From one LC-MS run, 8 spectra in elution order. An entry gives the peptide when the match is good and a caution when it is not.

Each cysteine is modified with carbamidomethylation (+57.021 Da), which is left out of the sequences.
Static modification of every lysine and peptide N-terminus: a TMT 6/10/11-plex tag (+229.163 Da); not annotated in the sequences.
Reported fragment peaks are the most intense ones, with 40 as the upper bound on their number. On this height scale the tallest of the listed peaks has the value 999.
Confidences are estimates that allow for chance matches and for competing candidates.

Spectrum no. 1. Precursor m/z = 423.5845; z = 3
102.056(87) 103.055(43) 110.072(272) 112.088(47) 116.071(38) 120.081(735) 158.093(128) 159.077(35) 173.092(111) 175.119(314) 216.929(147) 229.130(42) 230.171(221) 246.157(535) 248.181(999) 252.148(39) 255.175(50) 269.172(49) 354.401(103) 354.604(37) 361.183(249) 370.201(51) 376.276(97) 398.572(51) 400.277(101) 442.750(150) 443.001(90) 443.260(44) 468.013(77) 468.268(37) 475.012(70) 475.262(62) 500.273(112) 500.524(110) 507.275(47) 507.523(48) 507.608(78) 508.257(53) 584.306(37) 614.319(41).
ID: VAHSDKPG - tentative
Peak assignments: immonium H = 110.07, y2 = 173.09, cleaved tag = 230.17, b3++ = 269.17, b5++ = 370.20, b2 = 400.28

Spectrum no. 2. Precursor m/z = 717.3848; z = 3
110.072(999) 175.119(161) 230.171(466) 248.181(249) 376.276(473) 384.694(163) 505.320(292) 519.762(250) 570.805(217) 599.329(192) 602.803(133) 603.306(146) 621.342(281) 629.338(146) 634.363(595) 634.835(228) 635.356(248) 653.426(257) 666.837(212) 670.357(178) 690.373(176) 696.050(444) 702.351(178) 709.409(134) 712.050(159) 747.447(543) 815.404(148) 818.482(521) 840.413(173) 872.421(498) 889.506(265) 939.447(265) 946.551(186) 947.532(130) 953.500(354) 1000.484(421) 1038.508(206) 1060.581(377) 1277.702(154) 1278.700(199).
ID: M[Oxidation]VYNSLHNQAIEEK - confident
Peak assignments: immonium H = 110.07, cleaved tag = 230.17, y1 = 376.28, y2 = 505.32, y8++ = 599.33, b8++ = 602.80, b8++ isotope = 603.31, y3 = 634.36, b9++ = 666.84, y10-H2O++ = 690.37, parent-CH4SO+++ = 696.05, b10++ = 702.35, y4 = 747.45, y5 = 818.48, b5 = 840.41, b6-CH4SO = 889.51, y6 = 946.55, b6 = 953.50, y7 = 1060.58

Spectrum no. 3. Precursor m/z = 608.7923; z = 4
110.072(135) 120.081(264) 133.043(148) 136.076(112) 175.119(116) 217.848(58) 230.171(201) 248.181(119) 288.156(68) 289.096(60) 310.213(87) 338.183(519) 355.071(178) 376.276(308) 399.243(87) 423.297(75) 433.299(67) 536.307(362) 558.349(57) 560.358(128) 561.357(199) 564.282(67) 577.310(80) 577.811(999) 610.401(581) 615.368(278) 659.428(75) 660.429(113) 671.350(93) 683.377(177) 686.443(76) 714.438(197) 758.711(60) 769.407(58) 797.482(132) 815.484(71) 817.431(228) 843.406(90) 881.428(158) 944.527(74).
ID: GTLGGVTECQGN[Deamidated]GQCFCK - leaning
Peak assignments: immonium F = 120.08, immonium C(cam) = 133.04, cleaved tag = 230.17, y1 = 376.28, y2 = 536.31, b4 = 558.35, b5 = 615.37, y3 = 683.38, a6 = 686.44, b6 = 714.44, b7 = 815.48, y4 = 843.41, b8 = 944.53

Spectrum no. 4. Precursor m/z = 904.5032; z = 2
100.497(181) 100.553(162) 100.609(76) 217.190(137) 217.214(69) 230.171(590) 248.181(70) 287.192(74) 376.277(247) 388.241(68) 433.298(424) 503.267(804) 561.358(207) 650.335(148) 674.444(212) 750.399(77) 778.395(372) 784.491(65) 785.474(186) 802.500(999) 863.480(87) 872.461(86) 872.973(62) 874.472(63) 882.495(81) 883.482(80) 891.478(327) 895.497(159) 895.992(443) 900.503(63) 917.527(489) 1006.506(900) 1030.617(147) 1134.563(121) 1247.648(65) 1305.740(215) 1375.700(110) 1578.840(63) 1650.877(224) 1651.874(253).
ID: GTDFQLN[Deamidated]QLQGK - confident
Peak assignments: cleaved tag = 230.17, b1 = 287.19, y1 = 376.28, b2 = 388.24, y2 = 433.30, b3 = 503.27, y3 = 561.36, b4 = 650.34, y4 = 674.44, a5 = 750.40, b5 = 778.40, y5-NH3 = 785.47, y5 = 802.50, a6 = 863.48, b6 = 891.48, parent-H2O++ = 895.50, parent-NH3++ = 895.99, y6-NH3 = 900.50, y6 = 917.53, b7 = 1006.51, y7 = 1030.62, b8 = 1134.56, b9 = 1247.65, y9 = 1305.74, b10 = 1375.70

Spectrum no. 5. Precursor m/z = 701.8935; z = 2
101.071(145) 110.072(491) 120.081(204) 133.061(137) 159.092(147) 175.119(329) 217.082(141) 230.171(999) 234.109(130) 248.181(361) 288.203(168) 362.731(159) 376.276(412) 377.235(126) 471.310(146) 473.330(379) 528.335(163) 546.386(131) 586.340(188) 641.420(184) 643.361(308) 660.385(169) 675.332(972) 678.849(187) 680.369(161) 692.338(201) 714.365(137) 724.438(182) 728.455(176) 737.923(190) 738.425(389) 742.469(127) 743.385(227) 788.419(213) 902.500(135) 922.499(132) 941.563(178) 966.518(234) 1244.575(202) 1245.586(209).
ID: AVQLTQALDTN - fairly confident
Peak assignments: immonium Q = 101.07, y1 = 133.06, y2-NH3 = 217.08, cleaved tag = 230.17, y2 = 234.11, b3 = 528.34, b4 = 641.42, b5 = 742.47, b7 = 941.56

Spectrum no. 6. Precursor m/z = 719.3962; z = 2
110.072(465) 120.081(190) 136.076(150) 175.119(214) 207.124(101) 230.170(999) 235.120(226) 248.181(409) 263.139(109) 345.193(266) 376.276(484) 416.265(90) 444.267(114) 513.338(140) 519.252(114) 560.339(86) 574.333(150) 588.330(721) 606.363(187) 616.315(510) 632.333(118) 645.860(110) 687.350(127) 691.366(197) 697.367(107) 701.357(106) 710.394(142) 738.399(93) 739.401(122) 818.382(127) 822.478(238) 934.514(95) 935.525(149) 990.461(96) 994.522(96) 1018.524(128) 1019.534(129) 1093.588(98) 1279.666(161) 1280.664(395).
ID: DVGDAMKPF - confident
Peak assignments: immonium F = 120.08, cleaved tag = 230.17, y2 = 263.14, b1 = 345.19, a2 = 416.27, b2 = 444.27, int. AMK = 560.34, b7++ = 588.33, b4 = 616.32, b5 = 687.35, parent-H2O++ = 710.39, b6 = 818.38, y5 = 822.48, y7 = 994.52, y8 = 1093.59

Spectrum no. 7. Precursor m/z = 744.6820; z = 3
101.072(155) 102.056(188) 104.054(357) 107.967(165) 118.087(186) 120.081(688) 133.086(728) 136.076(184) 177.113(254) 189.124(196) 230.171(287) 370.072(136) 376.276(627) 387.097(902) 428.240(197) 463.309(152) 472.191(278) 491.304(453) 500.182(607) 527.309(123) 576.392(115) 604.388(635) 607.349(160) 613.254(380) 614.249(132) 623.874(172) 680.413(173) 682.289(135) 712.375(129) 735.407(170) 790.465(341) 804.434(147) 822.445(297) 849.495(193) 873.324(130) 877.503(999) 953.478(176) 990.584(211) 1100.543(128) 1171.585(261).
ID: FMVQSMFAPPDTSDMEAV - fairly confident
Peak assignments: immonium Q = 101.07, immonium E = 102.06, immonium M = 104.05, y1 = 118.09, immonium F = 120.08, y2 = 189.12, cleaved tag = 230.17, b3 = 607.35, b4 = 735.41, b5-H2O = 804.43, b5 = 822.45, b6 = 953.48, b7 = 1100.54, b8 = 1171.59

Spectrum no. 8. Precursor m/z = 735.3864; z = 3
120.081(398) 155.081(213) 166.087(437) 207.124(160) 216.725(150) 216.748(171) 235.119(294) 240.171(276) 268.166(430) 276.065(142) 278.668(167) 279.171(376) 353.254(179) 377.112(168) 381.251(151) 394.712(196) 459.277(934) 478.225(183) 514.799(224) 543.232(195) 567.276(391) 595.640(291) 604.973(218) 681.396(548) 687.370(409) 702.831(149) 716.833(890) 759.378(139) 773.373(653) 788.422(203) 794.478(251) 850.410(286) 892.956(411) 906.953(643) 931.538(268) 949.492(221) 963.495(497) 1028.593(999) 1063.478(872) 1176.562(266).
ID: not identified

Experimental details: Sample organism: Rattus norvegicus. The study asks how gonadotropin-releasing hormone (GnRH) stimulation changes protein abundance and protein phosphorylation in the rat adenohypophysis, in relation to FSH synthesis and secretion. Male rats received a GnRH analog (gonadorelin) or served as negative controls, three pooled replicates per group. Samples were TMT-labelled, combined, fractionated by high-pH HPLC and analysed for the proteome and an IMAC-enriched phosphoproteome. Proteins were subjected to digestion with trypsin. Acquisition: HCD on Q Exactive HF.